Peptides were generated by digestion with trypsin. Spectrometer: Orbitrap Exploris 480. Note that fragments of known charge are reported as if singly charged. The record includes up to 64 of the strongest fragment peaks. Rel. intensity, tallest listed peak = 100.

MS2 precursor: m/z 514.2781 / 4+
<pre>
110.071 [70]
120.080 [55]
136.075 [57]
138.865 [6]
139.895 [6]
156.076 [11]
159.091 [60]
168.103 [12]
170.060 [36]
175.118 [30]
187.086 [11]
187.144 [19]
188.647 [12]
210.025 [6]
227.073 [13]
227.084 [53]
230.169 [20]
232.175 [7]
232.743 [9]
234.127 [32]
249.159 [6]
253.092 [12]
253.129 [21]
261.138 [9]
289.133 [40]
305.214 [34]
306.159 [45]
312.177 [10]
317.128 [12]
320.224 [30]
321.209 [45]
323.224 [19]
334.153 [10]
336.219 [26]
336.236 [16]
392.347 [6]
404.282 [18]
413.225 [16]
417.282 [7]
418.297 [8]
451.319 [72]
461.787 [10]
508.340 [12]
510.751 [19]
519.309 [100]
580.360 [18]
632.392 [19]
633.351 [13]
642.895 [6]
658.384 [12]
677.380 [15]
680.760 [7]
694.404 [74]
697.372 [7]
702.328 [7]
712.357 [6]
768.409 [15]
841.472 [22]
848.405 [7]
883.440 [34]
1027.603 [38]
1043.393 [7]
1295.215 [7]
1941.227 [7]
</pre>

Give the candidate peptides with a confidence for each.
[+304.2071]-VDITLSTHDANGLTHR [very strong]

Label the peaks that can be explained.
110.071: immonium H, 175.118: y1, 305.214: tag ion, 312.177: y2, 404.282: b1, 413.225: y3, 510.751: y9(2+), 519.309: b2, 632.392: b3, 697.372: y6, 768.409: y7, 883.440: y8

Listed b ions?
b1, b2 and b3.